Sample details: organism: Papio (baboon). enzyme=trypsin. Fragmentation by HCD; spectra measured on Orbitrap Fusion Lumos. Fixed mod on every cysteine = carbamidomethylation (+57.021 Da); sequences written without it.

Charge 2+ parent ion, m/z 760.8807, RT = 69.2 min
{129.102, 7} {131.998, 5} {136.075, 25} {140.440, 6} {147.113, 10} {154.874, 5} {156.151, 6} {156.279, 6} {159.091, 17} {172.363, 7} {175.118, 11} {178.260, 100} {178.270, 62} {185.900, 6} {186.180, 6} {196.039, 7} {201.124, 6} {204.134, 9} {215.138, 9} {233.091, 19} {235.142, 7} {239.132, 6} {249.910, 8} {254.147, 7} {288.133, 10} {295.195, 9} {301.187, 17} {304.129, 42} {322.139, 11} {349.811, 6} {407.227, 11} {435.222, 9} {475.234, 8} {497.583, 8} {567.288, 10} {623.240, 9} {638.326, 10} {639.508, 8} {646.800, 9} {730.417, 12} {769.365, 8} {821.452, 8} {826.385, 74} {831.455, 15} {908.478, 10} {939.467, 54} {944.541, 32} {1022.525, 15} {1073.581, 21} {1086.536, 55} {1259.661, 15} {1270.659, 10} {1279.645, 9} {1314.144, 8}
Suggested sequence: YSALFLGMAYGATR
Match confidence: 99%
Also possible: none close
Chemical formula: C70H105N17O19S; Precursor mass error: -1.6 ppm; Bond coverage: 9 of 13; Order not fixed by the main ion series: Y1-S2, Y10-T13
Annotation: y1 at 175.118 | y5 at 567.288 | y6 at 638.326 | y7 at 769.365 | y8 at 826.385 | y9 at 939.467 | y10 at 1086.536 | y12 at 1270.659 | b3 at 322.139 | b4 at 435.222 | b2-H2O at 233.091 | b3-H2O at 304.129 | a4 at 407.227 | imm Y at 136.075